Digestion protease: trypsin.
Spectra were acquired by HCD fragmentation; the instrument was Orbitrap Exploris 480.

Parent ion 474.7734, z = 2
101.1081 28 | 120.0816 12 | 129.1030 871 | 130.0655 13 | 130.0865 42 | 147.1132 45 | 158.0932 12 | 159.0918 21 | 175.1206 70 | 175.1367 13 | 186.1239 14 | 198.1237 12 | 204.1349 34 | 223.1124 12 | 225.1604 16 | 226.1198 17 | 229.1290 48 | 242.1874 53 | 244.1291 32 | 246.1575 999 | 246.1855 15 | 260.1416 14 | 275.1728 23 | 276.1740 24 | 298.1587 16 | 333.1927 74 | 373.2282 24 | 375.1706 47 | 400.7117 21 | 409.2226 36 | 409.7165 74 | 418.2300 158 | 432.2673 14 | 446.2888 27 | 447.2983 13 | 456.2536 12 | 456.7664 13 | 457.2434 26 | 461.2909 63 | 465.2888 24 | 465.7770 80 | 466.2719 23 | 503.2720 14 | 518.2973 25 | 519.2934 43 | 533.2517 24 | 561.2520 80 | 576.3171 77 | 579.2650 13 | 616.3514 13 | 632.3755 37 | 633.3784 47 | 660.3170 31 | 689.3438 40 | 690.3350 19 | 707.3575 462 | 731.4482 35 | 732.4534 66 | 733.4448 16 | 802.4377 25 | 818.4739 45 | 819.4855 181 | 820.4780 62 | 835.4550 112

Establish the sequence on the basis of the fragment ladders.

The precursor's neutral mass is 947.532 Da, given m/z 474.7734 and charge 2+.

Start at 19.018 (water plus a proton) and follow the y series from the C-terminus:
y1 147.1132: +128.0954 = K
y2 333.1927: +186.0795 = W
y3 461.2909: +128.0982 = K
y4 576.3171: +115.0262 = D
y5 707.3575: +131.0404 = M
y6 835.4550: +128.0975 = K
MH+ - last y ion: 113.08 = L/I

The b ladder begins at 1.007 (a proton) and is read from the N-terminus:
b2 242.1874: +241.1801 = a gap that fits K + L/I (order open)
b3 373.2282: +131.0408 = M
b5 616.3514: +243.1232 = a gap that fits D + K, or R + S (order open)
b6 802.4377: +186.0863 = W
From the final b ion to the full peptide (MH+, water subtracted): 128.09 = K

With a calculated mass of 947.526 Da, LKMDKWK is the matched peptide. Note that the steps do not separate L from I.

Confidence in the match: 99%
Explained peaks:
147.1132 y1
333.1927 y2
461.2909 y3
576.3171 y4
707.3575 y5
835.4550 y6
418.2300 y6(2+)
242.1874 b2
373.2282 b3
616.3514 b5
802.4377 b6
129.1030 y1-18
130.0865 y1-17
689.3438 y5-18
690.3350 y5-17
409.2226 y6-18(2+)
409.7165 y6-17(2+)
225.1604 b2-17
375.1706 internal KMD
561.2520 internal MDKW
101.1081 imm K
159.0918 imm W